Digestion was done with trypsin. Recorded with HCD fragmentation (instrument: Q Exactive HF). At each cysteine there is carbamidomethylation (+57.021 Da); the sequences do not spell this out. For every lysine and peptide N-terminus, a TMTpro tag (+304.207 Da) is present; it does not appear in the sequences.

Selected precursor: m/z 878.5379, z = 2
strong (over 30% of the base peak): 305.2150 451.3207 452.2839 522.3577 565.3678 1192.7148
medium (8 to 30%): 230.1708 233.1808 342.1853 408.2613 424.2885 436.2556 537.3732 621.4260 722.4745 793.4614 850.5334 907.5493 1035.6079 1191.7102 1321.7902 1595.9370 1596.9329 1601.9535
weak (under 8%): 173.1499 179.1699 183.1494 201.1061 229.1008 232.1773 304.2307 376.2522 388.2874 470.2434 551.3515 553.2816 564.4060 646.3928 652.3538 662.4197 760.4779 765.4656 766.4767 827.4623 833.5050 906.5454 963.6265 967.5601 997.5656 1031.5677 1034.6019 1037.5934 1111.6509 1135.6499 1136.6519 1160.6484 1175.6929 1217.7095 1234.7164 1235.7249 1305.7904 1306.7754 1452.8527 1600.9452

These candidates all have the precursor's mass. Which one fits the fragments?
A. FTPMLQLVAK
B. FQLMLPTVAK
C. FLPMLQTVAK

Answer: C

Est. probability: 99%
Peak annotations:
- b1, 452.2839
- b2, 565.3678
- y1, 451.3207
- y2, 522.3577
- intact tag, 305.2150
- a1, 424.2885
- y4, 722.4745
- y8, 1191.7102
- b4, 793.4614
- y3, 621.4260
- a2, 537.3732
- y5, 850.5334
- int(LPM), 342.1853
- b5, 906.5454
- int(PMLQ), 470.2434
- int(PM), 229.1008
- b6, 1034.6019
- a4, 765.4656
- int(PM-CO), 201.1061
- y5-NH3, 833.5050
- b7, 1135.6499
- b8, 1234.7164
- b3, 662.4197